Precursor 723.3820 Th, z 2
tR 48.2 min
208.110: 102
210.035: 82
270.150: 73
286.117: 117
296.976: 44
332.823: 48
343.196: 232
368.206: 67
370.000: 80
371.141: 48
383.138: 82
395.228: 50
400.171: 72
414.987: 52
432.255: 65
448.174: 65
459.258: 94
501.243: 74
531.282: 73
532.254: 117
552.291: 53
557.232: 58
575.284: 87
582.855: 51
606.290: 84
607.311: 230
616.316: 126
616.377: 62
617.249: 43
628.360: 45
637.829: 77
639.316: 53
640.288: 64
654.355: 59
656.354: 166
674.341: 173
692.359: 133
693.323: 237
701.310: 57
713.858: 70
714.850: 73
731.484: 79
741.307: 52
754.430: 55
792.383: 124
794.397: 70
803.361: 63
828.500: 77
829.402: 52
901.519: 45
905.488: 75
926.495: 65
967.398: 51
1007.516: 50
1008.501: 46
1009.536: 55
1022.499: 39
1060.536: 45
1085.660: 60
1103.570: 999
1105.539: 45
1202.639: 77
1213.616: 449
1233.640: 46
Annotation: y5 at 606.290 | y6 +S at 693.323 | y7 +V at 792.383 | y8 +I at 905.488 | y10 +PT at 1103.570 | y10++ at 552.291 | y11++ +Q at 616.316 | b3 +TLQ at 343.196 | y11-H2O at 1213.616 | y11-H2O++ at 607.311
Potential peptides:
1. TLQPTIVSASWDK (prob. 0.99)
Formula: C65H104N16O21 | Calculated mass: 1444.7562 Da | Mass error: -4.7 ppm | Intensity explained: 41% | Bonds covered: 6 of 12 | Source protein: Small ribosomal subunit protein RACK1z (RACK1A, O24456) | Location: 162-174 | Organism: Arabidopsis thaliana | Measured neutral mass: 1444.749 Da | Termini: one end was not made by the enzyme | Residues whose order the peaks leave open: T1-L2, P4-T5, A9-K13

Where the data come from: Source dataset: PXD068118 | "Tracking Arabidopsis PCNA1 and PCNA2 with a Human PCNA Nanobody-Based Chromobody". Sample organism: Arabidopsis thaliana. Sample conditions: material: flower buds; treatment: pull-down with RFP-Trap; extract: formaldehyde cross-linked RFP-Trap immunoprecipitate. The peptides come from proteins digested with trypsin. Data were collected on timsTOF Pro 2.